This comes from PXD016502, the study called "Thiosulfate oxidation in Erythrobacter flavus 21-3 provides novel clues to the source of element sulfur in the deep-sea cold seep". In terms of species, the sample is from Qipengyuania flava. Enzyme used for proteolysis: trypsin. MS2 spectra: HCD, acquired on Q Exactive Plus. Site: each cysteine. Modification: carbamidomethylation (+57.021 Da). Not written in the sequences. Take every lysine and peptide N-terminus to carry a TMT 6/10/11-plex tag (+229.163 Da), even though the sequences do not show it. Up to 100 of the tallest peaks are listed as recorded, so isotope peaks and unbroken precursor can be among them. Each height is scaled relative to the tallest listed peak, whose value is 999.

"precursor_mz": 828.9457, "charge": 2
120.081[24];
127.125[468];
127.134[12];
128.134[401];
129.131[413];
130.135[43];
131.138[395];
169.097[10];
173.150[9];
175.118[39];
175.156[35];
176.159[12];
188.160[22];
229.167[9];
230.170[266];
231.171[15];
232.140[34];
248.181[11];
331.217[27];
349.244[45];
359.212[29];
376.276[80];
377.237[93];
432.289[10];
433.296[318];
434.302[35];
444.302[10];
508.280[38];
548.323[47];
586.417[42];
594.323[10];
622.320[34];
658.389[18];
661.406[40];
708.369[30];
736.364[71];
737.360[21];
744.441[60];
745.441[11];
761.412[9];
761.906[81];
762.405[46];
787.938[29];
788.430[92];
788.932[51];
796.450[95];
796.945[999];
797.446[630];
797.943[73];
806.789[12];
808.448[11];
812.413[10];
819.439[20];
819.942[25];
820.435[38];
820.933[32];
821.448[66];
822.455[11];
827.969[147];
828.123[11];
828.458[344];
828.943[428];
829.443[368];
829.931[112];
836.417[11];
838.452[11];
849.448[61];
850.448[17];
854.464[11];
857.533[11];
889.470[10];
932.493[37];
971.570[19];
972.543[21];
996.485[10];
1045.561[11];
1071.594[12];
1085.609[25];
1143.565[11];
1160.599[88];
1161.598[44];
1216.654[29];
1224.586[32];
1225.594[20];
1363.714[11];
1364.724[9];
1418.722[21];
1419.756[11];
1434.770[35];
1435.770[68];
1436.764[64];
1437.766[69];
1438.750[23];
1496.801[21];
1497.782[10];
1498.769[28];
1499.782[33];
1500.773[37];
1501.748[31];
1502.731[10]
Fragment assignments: 796.95 p-CH4SO++, 797.45 p-CH4SO++ 13C, 127.13 reporter ion, 828.94 p++, 129.13 reporter ion, 128.13 reporter ion, 131.14 reporter ion, 829.44 p++ 13C, 433.30 y2, 230.17 cleaved tag, 377.24 b1, 1160.60 b8-CH4SO, 376.28 y1, 797.94 p-CH4SO++ 13C2, 736.36 b4, 821.45 a5, 849.45 b5, 744.44 y5-CH4SO, 548.32 y3, 349.24 a1, 1161.60 b8-CH4SO 13C, 130.14 reporter ion, 661.41 y4, 508.28 b2, 820.44 p-NH3++, 434.30 y2 13C, 622.32 b3, 820.93 p-NH3++ 13C, 1224.59 b8, 708.37 a4, 1216.65 y9-CH4SO, 819.94 p-H2O++, 1085.61 y8-CH4SO, 120.08 imm. F, 1225.59 b8 13C, 971.57 y7-CH4SO, 850.45 b5 13C, 231.17 cleaved tag 13C, 127.13 reporter ion, 857.53 y6-CH4SO, 745.44 y5-CH4SO 13C, 808.45 y5, 822.46 a5 13C, 594.32 a3, 996.49 b6
Sequences that fit: {"FMNNLM(+15.99)LDGK": "99%"}
PTMs: oxidation on M6 | Calculated monoisotopic mass: 1655.8781 Da | Explained intensity: 75% | Bond coverage: 9 of 9 | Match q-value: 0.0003 | Species: Qipengyuania flava